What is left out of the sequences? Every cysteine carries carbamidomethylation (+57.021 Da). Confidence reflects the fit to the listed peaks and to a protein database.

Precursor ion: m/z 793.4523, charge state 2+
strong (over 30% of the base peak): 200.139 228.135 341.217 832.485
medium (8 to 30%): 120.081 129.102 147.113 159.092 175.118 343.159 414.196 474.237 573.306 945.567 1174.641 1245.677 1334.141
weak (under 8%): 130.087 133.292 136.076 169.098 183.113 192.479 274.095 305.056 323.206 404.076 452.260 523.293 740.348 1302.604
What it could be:
  NILANDLPAAYAVLK (0.90)
Modifications: none | Theoretical neutral mass: 1584.8875 Da | Error: +1.6 ppm | Explained intensity: 74% | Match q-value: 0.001 | Residues the ladder does not order: N1-I2, N5-D6, P8-L14
Fragment ions: y1 147.113, y8 832.485, y9 945.567, y11 1174.641, y12 1245.677, b2 228.135, b3 341.217, y1-H2O 129.102, y1-NH3 130.087, b3-H2O 323.206, a2 200.139, internal PA 169.098, internal NDL 343.159, internal LAND 414.196, Imm-Y 136.076

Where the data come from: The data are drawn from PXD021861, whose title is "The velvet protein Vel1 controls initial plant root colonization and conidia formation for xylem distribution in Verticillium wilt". This one is from Verticillium dahliae JR2. Conditions of this sample: strain: JR2; material: mycelium; medium: potato dextrose medium; time: 72 h growth; extract: GFP-Trap affinity pull-down. The peptides come from proteins digested with trypsin. Instrument = Q Exactive HF. Multiply charged fragments may be listed at their singly charged m/z, since the data were charge-deconvoluted.